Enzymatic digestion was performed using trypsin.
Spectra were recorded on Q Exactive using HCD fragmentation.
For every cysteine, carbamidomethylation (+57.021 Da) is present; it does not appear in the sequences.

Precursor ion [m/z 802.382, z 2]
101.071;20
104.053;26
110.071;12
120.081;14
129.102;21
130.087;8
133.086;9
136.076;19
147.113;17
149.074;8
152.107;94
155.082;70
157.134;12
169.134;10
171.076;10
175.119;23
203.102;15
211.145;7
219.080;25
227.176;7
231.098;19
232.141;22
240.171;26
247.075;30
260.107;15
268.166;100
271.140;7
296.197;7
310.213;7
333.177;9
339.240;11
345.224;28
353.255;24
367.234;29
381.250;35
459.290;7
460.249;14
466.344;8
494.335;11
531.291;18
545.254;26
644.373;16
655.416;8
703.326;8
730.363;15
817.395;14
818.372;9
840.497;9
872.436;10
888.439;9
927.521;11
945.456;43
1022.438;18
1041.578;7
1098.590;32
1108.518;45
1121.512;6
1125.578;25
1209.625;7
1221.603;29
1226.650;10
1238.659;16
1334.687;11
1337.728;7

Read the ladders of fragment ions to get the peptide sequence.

With a charge of 2+, the precursor at m/z 802.382 amounts to 1602.749 Da as a neutral molecule.

y ions, from the C-terminus, starting at water plus a proton (19.018):
y1 175.119: +156.101 = R
y2 232.141: +57.022 = G
y3 345.224: +113.083 = L/I
y4 460.249: +115.025 = D
y5 531.291: +71.042 = A
y6 644.373: +113.082 = L/I
y? 840.497: +196.124 = possibly P + V
y? 927.521: +87.024 = S
y? 1041.578: +114.057 = N
y? 1098.590: +57.012 = G
y? 1226.650: +128.060 = Q
Delta (MH+ - last y): 377.11 = residues not identified by this step

Putting the steps together: {377.11}QGNS{196.124}LADLGR. This is not a full sequence. Leu and Ile weigh the same, so both are written L.

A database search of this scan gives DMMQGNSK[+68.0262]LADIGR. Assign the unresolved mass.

377.11 = DMM (calculated 377.108)
196.124 = K[+68.0262] (calculated 196.121)
Total: 1602.749 Da calculated, 1602.749 Da from the precursor.

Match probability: 99%
What each peak is: 101.07 immonium Q; 104.05 immonium M; 175.12 y1+; 219.08 a2+; 232.14 y2+; 247.08 b2+; 345.22 y3+; 381.25 int. K[+68.0262]LA; 460.25 y4+; 531.29 y5+; 644.37 y6+; 840.50 y7+; 927.52 y8+; 1041.58 y9+; 1098.59 y10+; 1209.63 y11-NH3+; 1226.65 y11+